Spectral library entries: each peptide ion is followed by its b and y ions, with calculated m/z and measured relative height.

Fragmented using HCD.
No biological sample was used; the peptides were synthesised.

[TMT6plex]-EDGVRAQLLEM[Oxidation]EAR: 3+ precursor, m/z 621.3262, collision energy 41
175.119 55 y1
246.156 100 y2
359.213 11 b1
375.199 9 y3
393.719 15 b5++
429.238 3 b6++
474.240 42 b2
493.267 19 b7++
522.234 2 y4
531.261 32 b3
549.809 28 b8++
606.351 34 b9++
630.330 21 b4
651.277 2 y5
670.872 61 b10++
694.869 2 y12++
744.390 5 b11++
764.361 2 y6
786.431 3 b5
857.468 3 b6
985.526 2 b7
1098.610 2 b8
1211.695 1 b9
1340.737 2 b10

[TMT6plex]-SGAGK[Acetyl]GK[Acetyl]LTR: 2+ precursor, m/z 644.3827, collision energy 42
175.119 100 y1
276.167 18 y2
317.202 40 b1
336.698 4 b5++
365.208 3 b6++
374.224 22 b2
389.251 11 y3
445.261 24 b3
450.261 11 b7++
502.282 14 b4
506.803 1 b8++
557.327 4 b9++
559.356 6 y4
616.378 18 y5
672.388 36 b5
729.409 31 b6
786.483 5 y6
843.505 17 y7
899.515 52 b7
914.542 9 y8
971.563 32 y9
1012.599 14 b8

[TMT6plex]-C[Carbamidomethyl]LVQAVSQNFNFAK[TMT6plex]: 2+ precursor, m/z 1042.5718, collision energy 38
376.276 73 y1
390.201 100 b1
447.313 46 y2
503.285 92 b2
594.381 29 y3
602.353 79 b3
708.424 26 y4
730.412 74 b4
801.449 64 b5
855.493 17 y5
900.517 35 b6
969.536 19 y6
987.549 11 b7
1097.594 9 y7
1115.608 6 b8
1184.626 24 y8
1229.651 5 b9
1283.695 8 y9
1354.732 7 y10
1376.719 2 b10
1482.790 6 y11
1490.762 2 b11
1581.859 3 y12